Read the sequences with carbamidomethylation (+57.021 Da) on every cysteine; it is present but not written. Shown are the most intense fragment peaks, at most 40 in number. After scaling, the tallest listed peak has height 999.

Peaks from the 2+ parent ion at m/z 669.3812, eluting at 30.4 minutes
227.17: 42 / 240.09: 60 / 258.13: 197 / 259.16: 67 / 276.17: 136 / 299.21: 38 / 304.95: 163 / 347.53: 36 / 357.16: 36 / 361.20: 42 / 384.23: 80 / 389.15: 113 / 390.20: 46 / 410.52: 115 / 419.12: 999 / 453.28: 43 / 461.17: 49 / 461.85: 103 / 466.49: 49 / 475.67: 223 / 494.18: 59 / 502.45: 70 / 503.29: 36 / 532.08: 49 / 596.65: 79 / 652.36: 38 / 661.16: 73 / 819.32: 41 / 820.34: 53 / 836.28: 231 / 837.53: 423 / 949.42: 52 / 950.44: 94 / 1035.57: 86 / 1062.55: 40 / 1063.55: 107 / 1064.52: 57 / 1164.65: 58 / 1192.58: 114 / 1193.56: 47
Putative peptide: RSLHNLDILEK - very high, 99%
Mods: none; Precursor mass error: +1.2 ppm; Bond coverage: 6 of 10; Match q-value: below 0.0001; Species: Bacillus subtilis
Peak annotations:
mz,ion
227.17,b2-NH3
258.13,y2-H2O
276.17,y2
357.16,b3
361.20,b6(2+)
389.15,y3
419.12,b7(2+)
475.67,b8(2+)
494.18,b4
819.32,b7-NH3
836.28,b7
949.42,b8
1062.55,b9
1164.65,y10-NH3

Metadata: The origin of the sample is Bacillus subtilis subsp. subtilis NCIB 3610 = ATCC 6051 = DSM 10. Sample conditions: strain: NCIB 3610; material: pellicle biofilm cells; time: 28 h. The proteins had been digested by trypsin. Acquired with HCD fragmentation. Expect fragment mass errors of up to 0.5 m/z.